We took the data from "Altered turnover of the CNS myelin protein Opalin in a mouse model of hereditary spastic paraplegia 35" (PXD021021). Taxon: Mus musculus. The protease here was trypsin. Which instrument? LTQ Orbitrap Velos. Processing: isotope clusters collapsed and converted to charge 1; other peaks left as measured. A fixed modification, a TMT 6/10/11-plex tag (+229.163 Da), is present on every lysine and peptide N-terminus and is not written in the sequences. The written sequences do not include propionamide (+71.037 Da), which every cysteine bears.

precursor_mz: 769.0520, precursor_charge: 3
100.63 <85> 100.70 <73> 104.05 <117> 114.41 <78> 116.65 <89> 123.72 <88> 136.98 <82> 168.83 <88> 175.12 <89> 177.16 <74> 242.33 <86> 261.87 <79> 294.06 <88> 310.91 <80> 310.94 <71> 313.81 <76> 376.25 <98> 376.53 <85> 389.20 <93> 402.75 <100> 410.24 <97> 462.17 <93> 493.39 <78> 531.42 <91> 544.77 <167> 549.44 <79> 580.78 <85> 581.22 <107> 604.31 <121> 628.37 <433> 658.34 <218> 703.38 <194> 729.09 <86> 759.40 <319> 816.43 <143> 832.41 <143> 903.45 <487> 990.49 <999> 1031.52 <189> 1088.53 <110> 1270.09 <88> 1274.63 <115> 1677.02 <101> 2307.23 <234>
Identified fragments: y(1) 175.12; y(5) 604.31; y(6) 703.38; y(7) 832.41; y(9) 990.49; y(12) 1274.63; b(4) 628.37; b(5) 759.40; b(6) 816.43; b(7) 903.45; b(8) 1031.52; b(9) 1088.53; immonium M 104.05
Peptide call: QQAAMGSQGNLSAEVEQATR
Est. probability: 0.99
Matched intensity: 53% | Bond coverage: 11 of 19 | Taxon: Mus musculus | Order not fixed by the main ion series: Q1-A4, N10-L11, S12-A13, E16-T19